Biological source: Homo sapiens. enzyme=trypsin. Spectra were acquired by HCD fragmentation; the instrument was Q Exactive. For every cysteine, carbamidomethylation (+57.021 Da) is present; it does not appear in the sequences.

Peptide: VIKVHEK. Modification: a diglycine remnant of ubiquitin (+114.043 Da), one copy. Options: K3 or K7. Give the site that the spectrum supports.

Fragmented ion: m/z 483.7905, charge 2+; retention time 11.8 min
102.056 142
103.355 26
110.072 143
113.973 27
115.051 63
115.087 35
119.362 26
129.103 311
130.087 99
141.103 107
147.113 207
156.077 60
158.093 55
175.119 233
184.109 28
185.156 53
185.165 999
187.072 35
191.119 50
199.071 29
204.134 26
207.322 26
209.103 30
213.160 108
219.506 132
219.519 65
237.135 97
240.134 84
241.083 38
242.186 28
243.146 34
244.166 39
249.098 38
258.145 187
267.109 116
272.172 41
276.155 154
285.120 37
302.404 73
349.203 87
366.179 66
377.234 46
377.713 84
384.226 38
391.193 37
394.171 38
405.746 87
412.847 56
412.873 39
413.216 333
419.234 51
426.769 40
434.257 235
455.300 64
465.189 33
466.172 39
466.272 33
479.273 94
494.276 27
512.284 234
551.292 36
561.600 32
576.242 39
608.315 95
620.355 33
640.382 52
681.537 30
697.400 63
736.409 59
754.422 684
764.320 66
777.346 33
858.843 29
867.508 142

The modified residue is K3: VIK(+114.04)VHEK. Ion(s) y1 at 147.113, y3 at 413.216 and y4 at 512.284: match for K3, no match for K7.

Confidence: 0.99
Identified fragments: a2 at 185.165, y5 at 754.422, y3 at 413.216, y1-H2O at 129.103, y6^2 at 434.257, y4 at 512.284, y1 at 147.113, y2-H2O at 258.145, y2 at 276.155, immonium H at 110.072, immonium E at 102.056, y6 at 867.508, internal-HE at 267.109, b2 at 213.160, y1-NH3 at 130.087, internal-VH at 237.135, internal-K(+114.04)VHE at 608.315, internal-K(+114.04)VH at 479.273, y5^2 at 377.713, internal-VHE at 366.179, b3 at 455.300, y5-H2O at 736.409, internal-HE-H2O at 249.098, y4-H2O at 494.276